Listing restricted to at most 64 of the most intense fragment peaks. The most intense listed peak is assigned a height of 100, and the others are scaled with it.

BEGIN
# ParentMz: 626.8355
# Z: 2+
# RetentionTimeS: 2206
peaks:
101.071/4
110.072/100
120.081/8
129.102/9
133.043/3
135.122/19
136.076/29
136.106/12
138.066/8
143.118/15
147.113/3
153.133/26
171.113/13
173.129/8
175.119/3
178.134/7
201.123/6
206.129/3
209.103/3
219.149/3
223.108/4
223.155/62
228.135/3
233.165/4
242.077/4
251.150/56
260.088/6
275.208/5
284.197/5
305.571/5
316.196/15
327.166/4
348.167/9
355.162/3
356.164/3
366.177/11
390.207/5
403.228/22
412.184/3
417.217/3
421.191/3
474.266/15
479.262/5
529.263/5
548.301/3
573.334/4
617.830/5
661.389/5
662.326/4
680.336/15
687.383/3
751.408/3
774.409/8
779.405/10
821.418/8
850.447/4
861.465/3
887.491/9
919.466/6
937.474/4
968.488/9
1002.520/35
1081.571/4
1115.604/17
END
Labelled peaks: 110.072 imm H; 135.122 y1-18; 136.076 imm Y; 136.106 y1-17; 143.118 int. VA-28; 153.133 y1; 171.113 int. VA; 173.129 int. LS-28; 201.123 int. LS; 223.155 a2; 251.150 b2; 316.196 y2; 348.167 b3-18; 366.177 b3; 390.207 b7^2; 403.228 y3; 474.266 y4; 479.262 b4; 573.334 y5; 617.830 p-18^2; 662.326 b6-18; 680.336 b6; 687.383 y6; 751.408 a7; 774.409 y7; 779.405 b7; 850.447 b8; 887.491 y8; 919.466 b9-18; 937.474 b9; 1002.520 y9; 1115.604 y10
Interpretation: HLDLSNVASYK[Label:13C(6)]
P(correct): 99%
Alternative assignments: none close
Modified residues: a heavy SILAC label on K11; Molecular formula: C49[13C]6H87N15O18; Mass error: +0.8 ppm; Matched intensity: 79%; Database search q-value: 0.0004; Measured neutral mass: 1251.656 Da; Order not fixed by the main ion series: none

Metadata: Source species: Mus musculus. Sample details: treatment: pulsed SILAC heavy lysine diet. Digestion protease: trypsin. How were the ions fragmented? By HCD.